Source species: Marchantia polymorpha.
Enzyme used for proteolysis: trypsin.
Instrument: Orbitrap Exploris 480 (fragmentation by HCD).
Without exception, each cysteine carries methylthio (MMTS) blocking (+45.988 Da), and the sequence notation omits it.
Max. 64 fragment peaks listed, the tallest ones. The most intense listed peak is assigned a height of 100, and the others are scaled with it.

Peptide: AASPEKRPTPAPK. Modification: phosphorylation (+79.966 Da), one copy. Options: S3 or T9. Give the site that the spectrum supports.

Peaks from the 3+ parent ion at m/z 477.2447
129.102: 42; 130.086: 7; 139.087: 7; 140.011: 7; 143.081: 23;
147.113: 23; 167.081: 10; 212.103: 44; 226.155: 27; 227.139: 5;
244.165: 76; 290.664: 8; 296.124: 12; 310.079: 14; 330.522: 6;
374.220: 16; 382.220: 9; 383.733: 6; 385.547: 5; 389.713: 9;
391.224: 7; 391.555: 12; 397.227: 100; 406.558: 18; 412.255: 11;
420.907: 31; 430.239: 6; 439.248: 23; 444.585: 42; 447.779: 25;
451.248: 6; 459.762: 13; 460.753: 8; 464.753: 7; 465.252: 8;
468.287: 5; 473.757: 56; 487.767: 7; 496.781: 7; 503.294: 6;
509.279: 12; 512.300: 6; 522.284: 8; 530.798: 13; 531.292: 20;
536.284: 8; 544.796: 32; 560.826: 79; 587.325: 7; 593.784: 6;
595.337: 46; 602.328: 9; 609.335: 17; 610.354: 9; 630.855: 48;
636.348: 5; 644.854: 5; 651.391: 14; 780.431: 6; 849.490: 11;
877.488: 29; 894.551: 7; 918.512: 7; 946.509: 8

The site is S3: AAS(ph)PEKRPTPAPK. Fits S3, not T9: b3+ at 310.079, y8++ at 447.779 and y10++ at 560.826.

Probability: 0.99
What each peak is: y1-H2O+ at 129.102, y1-NH3+ at 130.086, b2+ at 143.081, y1+ at 147.113, b3-H3PO4+ at 212.103, y2-H2O+ at 226.155, y2-NH3+ at 227.139, y2+ at 244.165, b3+ at 310.079, y10+++ at 374.220, y7++ at 383.733, y4+ at 412.255, p-H3PO4+++ at 444.585, y8++ at 447.779, b9-H3PO4++ at 460.753, y9-H2O++ at 503.294, b10-H3PO4++ at 509.279, y9++ at 512.300, b11-H3PO4++ at 544.796, y10++ at 560.826, b11++ at 593.784, y11-H3PO4++ at 595.337, y6+ at 610.354, y12-H3PO4++ at 630.855, y8+ at 894.551